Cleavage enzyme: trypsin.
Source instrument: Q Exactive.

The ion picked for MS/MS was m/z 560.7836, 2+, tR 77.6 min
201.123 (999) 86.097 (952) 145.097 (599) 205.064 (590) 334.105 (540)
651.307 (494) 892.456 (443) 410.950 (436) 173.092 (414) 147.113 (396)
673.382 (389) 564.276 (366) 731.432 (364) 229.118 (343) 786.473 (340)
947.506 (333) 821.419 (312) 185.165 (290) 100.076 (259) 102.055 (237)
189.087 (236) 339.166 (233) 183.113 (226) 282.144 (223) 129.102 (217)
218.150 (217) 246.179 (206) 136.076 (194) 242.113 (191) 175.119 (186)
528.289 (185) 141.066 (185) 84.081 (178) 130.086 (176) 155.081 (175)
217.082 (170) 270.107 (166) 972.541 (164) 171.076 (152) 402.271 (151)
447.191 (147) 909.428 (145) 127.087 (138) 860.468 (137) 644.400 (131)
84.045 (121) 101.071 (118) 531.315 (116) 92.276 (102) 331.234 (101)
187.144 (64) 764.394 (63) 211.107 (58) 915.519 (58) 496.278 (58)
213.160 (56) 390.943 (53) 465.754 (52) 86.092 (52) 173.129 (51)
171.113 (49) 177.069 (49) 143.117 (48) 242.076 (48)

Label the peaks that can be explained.
| m/z | ion |
|---|---|
| 201.123 | a2 |
| 86.097 | imm L/I |
| 651.307 | y5 |
| 892.456 | y8 |
| 564.276 | y4 |
| 229.118 | b2 |
| 821.419 | y7 |
| 102.055 | a1 |
| 339.166 | b4-H2O |
| 282.144 | b3-H2O |
| 136.076 | imm Y |
| 175.119 | y1 |
| 84.045 | imm E-H2O |
| 764.394 | y6 |
| 211.107 | b2-H2O |

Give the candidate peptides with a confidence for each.
#1 EVAGLSPYER: 0.99
Probable second peptide in the scan: ATSESLEAIAK [z=2] - y1 147.113, b2 173.092, y2 218.150, y3 331.234, y4 402.271, y5 531.315, y6 644.400, y7 731.432, y8 860.468, y9 947.506